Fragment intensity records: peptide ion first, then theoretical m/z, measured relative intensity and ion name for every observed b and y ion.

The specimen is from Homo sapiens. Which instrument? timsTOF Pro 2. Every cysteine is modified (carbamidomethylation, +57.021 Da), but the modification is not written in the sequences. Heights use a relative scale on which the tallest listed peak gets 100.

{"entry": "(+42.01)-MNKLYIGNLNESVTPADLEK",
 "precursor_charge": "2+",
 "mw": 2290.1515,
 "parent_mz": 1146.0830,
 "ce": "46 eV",
 "mz": [389.239, 504.266, 529.280, 672.356, 692.344, 773.404, 862.449, 872.472, 1088.547, 1089.576, 1202.590, 1332.662, 1429.717, 1486.738],
 "intensity": [61, 100, 55, 62, 35, 68, 74, 54, 81, 70, 65, 14, 35, 14],
 "annotation": ["y3", "y4", "b4", "y6", "b5", "y7", "b7", "y8", "y10", "b9", "y11", "b11", "y13", "y14"]}

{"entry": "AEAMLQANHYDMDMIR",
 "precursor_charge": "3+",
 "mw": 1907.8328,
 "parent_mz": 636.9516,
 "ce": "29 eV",
 "mz": [201.087, 272.124, 419.243, 534.270, 540.734, 597.755, 633.274, 665.311, 688.292, 697.303, 715.344, 753.845, 780.338, 819.365, 854.884, 919.405, 943.401, 1080.460, 1129.510, 1265.540],
 "intensity": [31, 39, 44, 37, 30, 40, 36, 27, 32, 87, 14, 89, 26, 50, 100, 15, 28, 12, 23, 36],
 "annotation": ["b2", "b3", "y3", "y4", "y8^2+", "y9^2+", "y10^2+", "y5", "b12^2+", "y11^2+", "b7", "y12^2+", "y6", "y13^2+", "y14^2+", "y15^2+", "y7", "y8", "b10", "y10"]}

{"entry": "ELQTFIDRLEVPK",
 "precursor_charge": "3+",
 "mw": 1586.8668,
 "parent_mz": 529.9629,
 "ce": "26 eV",
 "mz": [243.134, 244.166, 371.193, 428.748, 472.277, 485.290, 558.824, 609.348, 623.327, 673.377, 729.919, 741.462, 856.489, 969.573, 1003.521, 1116.641, 1217.689],
 "intensity": [45, 55, 30, 42, 43, 78, 49, 69, 28, 100, 30, 32, 26, 15, 14, 16, 12],
 "annotation": ["b2", "y2", "b3", "y7^2+", "y4", "y8^2+", "y9^2+", "y10^2+", "b10^2+", "y11^2+", "y12^2+", "y6", "y7", "y8", "b8", "y9", "y10"]}

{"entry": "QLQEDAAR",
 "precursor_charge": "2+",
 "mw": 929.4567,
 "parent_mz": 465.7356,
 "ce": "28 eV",
 "mz": [242.150, 246.156, 317.193, 370.208, 432.220, 561.263, 689.321, 756.352, 802.405],
 "intensity": [8, 10, 25, 10, 18, 69, 100, 2, 26],
 "annotation": ["b2", "y2", "y3", "b3", "y4", "y5", "y6", "b7", "y7"]}

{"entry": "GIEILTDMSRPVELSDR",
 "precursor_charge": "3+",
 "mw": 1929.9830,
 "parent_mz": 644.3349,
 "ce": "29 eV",
 "mz": [189.093, 300.155, 408.217, 413.239, 486.267, 490.262, 526.324, 529.783, 558.790, 595.303, 619.305, 627.371, 652.817, 656.850, 703.341, 718.373, 721.371, 742.398, 759.883, 815.426, 816.425, 873.439, 880.946, 960.471, 1116.572],
 "intensity": [6, 21, 5, 9, 2, 3, 10, 15, 4, 25, 1, 4, 26, 8, 70, 5, 6, 3, 100, 6, 68, 5, 61, 4, 3],
 "annotation": ["y3^2+", "b3", "y7^2+", "b4", "y8^2+", "y4", "b5", "y9^2+", "b10^2+", "y10^2+", "y5", "b6", "y11^2+", "b12^2+", "y12^2+", "y6", "b13^2+", "b7", "y13^2+", "y7", "y14^2+", "b8", "y15^2+", "b9", "b10"]}

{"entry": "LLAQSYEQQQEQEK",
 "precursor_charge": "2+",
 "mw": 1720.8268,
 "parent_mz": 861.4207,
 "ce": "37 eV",
 "mz": [227.175, 298.213, 533.257, 661.315, 676.366, 789.374, 805.409, 917.432, 1046.475, 1296.570],
 "intensity": [51, 100, 42, 44, 40, 65, 19, 47, 98, 40],
 "annotation": ["b2", "b3", "y4", "y5", "b6", "y6", "b7", "y7", "y8", "y10"]}